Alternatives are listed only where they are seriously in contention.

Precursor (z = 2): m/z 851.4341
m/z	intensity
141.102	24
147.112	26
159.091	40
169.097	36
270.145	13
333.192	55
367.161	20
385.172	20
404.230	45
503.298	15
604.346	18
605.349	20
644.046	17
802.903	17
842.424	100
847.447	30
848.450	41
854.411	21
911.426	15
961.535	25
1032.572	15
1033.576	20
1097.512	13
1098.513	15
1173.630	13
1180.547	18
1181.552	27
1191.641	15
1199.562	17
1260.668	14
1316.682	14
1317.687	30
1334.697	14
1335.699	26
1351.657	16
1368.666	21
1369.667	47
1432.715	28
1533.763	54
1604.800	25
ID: unknown

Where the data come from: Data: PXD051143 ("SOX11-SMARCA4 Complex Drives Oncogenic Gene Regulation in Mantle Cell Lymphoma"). Organism of origin: Homo sapiens. Experimental condition: strain: JVM2; material: nuclear protein extract; genotype: BioID2 only (control); treatment: doxycycline 0.1 ug/mL and biotin 50 uM; time: 24 h; extract: streptavidin pull-down of biotinylated proteins. The proteins were cleaved with trypsin. Instrument used: Orbitrap Fusion Lumos. Fragmentation used: HCD.